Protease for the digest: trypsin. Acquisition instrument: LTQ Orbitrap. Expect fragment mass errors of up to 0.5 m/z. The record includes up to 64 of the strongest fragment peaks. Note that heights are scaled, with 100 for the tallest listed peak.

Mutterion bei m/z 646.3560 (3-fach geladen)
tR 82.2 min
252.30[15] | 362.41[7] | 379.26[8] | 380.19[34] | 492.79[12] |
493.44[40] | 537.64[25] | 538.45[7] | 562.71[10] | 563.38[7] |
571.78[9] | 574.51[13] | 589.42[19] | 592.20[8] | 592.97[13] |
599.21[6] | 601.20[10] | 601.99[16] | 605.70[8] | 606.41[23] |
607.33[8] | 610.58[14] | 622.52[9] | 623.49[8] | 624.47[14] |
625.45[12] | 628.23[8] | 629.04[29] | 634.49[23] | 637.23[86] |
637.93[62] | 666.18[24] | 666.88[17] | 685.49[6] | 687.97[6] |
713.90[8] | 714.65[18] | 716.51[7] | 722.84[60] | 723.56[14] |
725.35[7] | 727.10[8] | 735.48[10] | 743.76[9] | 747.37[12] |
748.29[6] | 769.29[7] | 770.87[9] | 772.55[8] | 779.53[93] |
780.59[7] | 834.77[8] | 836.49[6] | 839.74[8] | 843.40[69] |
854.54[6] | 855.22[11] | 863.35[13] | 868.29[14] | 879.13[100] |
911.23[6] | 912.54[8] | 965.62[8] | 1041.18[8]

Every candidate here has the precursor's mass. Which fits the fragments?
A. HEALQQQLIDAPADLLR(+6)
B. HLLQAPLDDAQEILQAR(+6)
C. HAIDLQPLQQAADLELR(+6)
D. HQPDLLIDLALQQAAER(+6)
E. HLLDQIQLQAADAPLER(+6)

HLLQAPLDDAQEILQAR(+6) (B).

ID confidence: firm
Assigned peaks: 252.30 -> y2, 380.19 -> y3, 493.44 -> y4, 537.64 -> b10²⁺, 563.38 -> b5, 589.42 -> y5-NH3, 592.97 -> b11-H2O²⁺, 601.99 -> b11²⁺, 606.41 -> y5, 607.33 -> y5 M+1, 687.97 -> y12²⁺, 713.90 -> b13-H2O²⁺, 722.84 -> b13²⁺, 723.56 -> y13²⁺, 735.48 -> y6, 779.53 -> b14²⁺, 843.40 -> b15²⁺, 863.35 -> y7, 879.13 -> b16²⁺